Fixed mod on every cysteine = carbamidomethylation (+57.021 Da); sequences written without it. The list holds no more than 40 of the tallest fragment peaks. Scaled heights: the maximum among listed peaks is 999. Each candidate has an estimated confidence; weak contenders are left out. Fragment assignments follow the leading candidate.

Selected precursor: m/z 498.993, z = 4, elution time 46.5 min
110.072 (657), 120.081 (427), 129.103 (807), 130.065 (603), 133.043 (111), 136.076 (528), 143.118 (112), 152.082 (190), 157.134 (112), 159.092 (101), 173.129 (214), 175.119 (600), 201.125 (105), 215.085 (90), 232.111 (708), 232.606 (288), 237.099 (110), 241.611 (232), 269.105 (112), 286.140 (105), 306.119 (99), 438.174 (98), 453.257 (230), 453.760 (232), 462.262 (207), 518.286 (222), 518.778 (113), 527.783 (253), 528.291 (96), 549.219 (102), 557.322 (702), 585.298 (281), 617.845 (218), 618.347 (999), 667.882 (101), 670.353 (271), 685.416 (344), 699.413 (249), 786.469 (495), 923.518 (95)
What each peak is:
175.119	y1 +R
557.322	y4 +PWV
685.416	y5 +K
786.469	y6 +T
923.518	y7 +H
462.262	y7²⁺
527.783	y8²⁺ +M
585.298	y9²⁺ +D
670.353	y11²⁺ +GL
237.099	b2 +[+42.0106]-HG
453.257	y7-H2O²⁺
518.778	y8-H2O²⁺
306.119	b3-H2O
549.219	b5-H2O
152.082	a1
269.105	internal MH
286.140	internal GLD
110.072	imm. H
159.092	imm. W
453.760	y7-H2O²⁺ iso1
Peptide call: [+42.0106]-HGSWGSGLDMHTKPWVR
ID confidence: 0.85
Mods: acetylation on the N-terminus
Matched intensity: 46%
Cleavages seen: 9 of 16
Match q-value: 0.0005
Protein's organism: Homo sapiens
Neutral mass: 1991.943 Da
Residues the ladder does not order: H1-G2, S3-S6, G7-L8, P14-V16

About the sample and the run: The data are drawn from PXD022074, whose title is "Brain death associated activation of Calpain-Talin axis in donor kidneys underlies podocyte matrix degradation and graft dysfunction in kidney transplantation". The specimen is from Homo sapiens. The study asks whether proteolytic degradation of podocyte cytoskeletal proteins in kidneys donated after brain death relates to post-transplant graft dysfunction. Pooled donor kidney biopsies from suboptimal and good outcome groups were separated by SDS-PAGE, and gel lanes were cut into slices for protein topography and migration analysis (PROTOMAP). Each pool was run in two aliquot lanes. Sample conditions: run type: fraction series; material: kidney cortex biopsy, pooled; fraction: gel slice 15. Proteolysis: trypsin. The mass spectrometer used for acquisition was Q Exactive HF.